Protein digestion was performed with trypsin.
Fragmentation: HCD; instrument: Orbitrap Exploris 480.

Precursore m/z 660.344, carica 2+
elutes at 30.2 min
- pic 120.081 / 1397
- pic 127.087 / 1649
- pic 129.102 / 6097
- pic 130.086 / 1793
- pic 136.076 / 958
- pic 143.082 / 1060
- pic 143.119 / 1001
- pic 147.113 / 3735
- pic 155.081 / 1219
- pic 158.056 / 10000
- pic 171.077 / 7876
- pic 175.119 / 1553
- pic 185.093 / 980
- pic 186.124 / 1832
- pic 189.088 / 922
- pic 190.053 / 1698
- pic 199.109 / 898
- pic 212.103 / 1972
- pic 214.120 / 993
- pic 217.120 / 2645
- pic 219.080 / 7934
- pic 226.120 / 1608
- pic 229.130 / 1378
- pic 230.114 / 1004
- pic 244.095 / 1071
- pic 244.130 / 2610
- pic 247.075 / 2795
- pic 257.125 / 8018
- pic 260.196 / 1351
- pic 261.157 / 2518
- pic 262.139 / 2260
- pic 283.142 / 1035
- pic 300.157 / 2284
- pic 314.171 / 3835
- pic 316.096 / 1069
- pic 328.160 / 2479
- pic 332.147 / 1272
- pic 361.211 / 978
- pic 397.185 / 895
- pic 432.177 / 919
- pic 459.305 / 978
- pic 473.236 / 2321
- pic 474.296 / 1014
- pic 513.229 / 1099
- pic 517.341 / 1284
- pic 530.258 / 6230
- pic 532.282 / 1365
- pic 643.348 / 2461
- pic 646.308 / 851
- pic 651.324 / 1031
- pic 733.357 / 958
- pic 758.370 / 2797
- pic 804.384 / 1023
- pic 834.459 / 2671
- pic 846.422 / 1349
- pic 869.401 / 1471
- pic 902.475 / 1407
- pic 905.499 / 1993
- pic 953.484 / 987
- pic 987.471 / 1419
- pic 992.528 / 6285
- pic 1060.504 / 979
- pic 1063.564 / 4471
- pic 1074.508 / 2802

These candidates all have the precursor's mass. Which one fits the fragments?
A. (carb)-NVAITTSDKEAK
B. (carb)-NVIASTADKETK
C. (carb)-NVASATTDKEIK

The answer is C. Tally of matched b and y ions: 8 for A, 5 for B and 12 for C.

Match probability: 85%
Peak identities:
m/z 129.102: y1-H2O
m/z 130.086: y1-NH3
m/z 147.113: y1
m/z 158.056: b1
m/z 212.103: int ASA-H2O
m/z 229.130: a2
m/z 230.114: int ASA
m/z 257.125: b2
m/z 260.196: y2
m/z 328.160: b3
m/z 397.185: b4-H2O
m/z 517.341: y4
m/z 532.282: y10(2+)
m/z 834.459: y7
m/z 905.499: y8
m/z 992.528: y9
m/z 1060.504: b10
m/z 1063.564: y10